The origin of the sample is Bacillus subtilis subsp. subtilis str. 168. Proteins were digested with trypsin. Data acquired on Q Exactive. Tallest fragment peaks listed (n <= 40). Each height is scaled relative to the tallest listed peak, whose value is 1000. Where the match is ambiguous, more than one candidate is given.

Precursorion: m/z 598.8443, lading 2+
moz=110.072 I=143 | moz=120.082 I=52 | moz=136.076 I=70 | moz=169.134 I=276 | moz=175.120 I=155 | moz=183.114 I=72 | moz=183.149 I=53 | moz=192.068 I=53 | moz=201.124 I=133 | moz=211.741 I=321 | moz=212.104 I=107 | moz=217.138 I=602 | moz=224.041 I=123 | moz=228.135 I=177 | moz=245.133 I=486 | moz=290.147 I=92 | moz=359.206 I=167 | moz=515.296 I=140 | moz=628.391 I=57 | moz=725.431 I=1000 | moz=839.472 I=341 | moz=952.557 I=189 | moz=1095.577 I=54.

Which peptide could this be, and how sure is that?
IMLNPLGVPSR
How sure: confident, 99%

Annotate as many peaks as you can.
y1: 175.120
int NP: 212.104
a2: 217.138
int LN: 228.135
b2: 245.133
y3: 359.206
y5: 515.296
y6: 628.391
y7: 725.431
y8: 839.472
y9: 952.557

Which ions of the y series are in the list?
y1, y3, y5, y6, y7, y8 and y9.

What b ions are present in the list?
b2.

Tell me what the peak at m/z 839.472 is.
The signal at m/z 839.472 corresponds to y8, namely the last 8 residues (NPLGVPSR), charge 1+.

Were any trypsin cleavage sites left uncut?
No missed sites.